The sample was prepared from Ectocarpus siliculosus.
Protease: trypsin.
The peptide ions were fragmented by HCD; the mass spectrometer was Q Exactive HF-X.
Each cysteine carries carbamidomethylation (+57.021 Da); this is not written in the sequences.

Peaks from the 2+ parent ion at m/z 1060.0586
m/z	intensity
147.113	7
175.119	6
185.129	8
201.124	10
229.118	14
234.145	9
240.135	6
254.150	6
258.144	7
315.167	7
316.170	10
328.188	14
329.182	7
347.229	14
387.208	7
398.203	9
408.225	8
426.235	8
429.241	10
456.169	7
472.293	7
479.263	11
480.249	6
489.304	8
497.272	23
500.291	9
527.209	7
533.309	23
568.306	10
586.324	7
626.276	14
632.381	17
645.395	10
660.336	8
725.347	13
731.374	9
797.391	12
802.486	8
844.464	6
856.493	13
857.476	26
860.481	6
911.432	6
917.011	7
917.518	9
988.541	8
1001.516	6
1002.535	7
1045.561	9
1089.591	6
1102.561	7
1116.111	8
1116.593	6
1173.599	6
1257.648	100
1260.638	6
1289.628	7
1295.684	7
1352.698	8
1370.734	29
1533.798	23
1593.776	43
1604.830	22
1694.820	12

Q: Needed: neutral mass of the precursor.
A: 2118.103 Da, i.e. (m/z − 1.00728) × 2.

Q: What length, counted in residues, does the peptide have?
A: It contains 20 residues.

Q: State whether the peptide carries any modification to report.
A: No modifications to list.

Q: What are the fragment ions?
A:
* 147.113 = y1
* 201.124 = SI internal
* 240.135 = SIG-H2O internal
* 254.150 = b3-H2O
* 258.144 = SIG internal
* 315.167 = GSVA internal
* 329.182 = b4
* 347.229 = y3
* 398.203 = b5-H2O
* 497.272 = b6-H2O
* 527.209 = PDQDA internal
* 533.309 = y4
* 568.306 = b7-H2O
* 586.324 = b7
* 626.276 = PDQDAV internal
* 632.381 = y5
* 731.374 = b8-H2O
* 802.486 = y7
* 844.464 = b9-H2O
* 917.518 = y8
* 1045.561 = y9
* 1257.648 = y11
* 1370.734 = y12
* 1533.798 = y13
* 1604.830 = y14

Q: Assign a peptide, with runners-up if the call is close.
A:
1. ASIGSVAYLPDQDAVVWSIK	99%

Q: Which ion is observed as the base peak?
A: What appears at m/z 1257.648 is y11, namely the last 11 residues (PDQDAVVWSIK), charge 1+.

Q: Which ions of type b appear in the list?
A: b4 and b7.

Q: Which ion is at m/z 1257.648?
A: m/z 1257.648 is y11: the last 11 residues (PDQDAVVWSIK), charge 1+.

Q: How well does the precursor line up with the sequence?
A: We calculate m/z 1060.0571, so the error is +1.4 ppm.